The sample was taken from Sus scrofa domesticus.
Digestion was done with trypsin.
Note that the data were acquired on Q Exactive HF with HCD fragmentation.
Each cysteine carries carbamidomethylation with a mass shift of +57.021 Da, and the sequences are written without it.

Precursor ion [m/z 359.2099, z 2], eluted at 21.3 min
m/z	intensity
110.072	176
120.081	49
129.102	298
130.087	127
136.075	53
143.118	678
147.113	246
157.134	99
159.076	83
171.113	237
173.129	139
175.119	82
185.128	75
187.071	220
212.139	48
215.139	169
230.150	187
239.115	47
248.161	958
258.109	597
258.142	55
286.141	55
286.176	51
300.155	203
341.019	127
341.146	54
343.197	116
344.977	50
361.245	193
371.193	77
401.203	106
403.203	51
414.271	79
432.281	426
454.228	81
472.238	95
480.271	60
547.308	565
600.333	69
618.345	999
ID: VADALTK (very strong)
PTMs: none; Molecular formula: C31H56N8O11; Mass error: -2.2 ppm; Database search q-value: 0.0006
Fragment annotation:
110.072	176	?
120.081	49	?
129.102	298	y1-18
130.087	127	y1-17
136.075	53	?
143.118	678	a2
147.113	246	y1
157.134	99	internal-AL-28
159.076	83	internal-AD-28
171.113	237	b2
173.129	139	?
175.119	82	?
185.128	75	internal-AL
187.071	220	internal-AD
212.139	48	?
215.139	169	internal-LT
230.150	187	y2-18
239.115	47	?
248.161	958	y2
258.109	597	internal-ADA
258.142	55	a3
286.141	55	b3
286.176	51	internal-ALT
300.155	203	internal-DAL
341.019	127	?
341.146	54	?
343.197	116	?
344.977	50	?
361.245	193	y3
371.193	77	internal-ADAL
401.203	106	internal-DALT
403.203	51	?
414.271	79	y4-18
432.281	426	y4
454.228	81	?
472.238	95	?
480.271	60	?
547.308	565	y5
600.333	69	y6-18
618.345	999	y6